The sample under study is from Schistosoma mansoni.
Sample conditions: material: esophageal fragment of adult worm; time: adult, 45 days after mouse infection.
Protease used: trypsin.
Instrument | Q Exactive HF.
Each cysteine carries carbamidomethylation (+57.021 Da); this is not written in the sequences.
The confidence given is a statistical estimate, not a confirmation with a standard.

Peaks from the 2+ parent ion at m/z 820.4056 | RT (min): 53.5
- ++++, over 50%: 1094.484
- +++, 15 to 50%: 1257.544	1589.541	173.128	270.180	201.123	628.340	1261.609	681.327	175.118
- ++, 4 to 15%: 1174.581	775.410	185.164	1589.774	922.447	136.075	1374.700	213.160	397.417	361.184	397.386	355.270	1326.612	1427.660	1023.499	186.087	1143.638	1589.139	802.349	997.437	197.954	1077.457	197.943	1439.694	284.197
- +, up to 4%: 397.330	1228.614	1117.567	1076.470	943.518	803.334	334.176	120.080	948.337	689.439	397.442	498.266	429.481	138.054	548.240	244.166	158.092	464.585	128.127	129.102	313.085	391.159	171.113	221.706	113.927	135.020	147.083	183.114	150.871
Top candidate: VIGLYPNSDSGGAFSR
Assignment confidence: good, 90%
Not ruled out: nothing close
PTMs: none
Molecular formula: C72H110N20O24
Precursor error: -2.2 ppm
Neutral mass: 1638.797 Da
Order not fixed by the main ion series: V1-I2, N7-D9, S10-S15
Explained peaks:
imm. F: 120.080
imm. Y: 136.075
y1-17: 158.092
internal-IG: 171.113
y1: 175.118
a2: 185.164
internal-GGA: 186.087
b2: 213.160
b3: 270.180
internal-IGL: 284.197
internal-GLY: 334.176
y7: 681.327
y10: 997.437
y11-18: 1076.470
y11-17: 1077.457
y11: 1094.484
y12: 1257.544
y14: 1427.660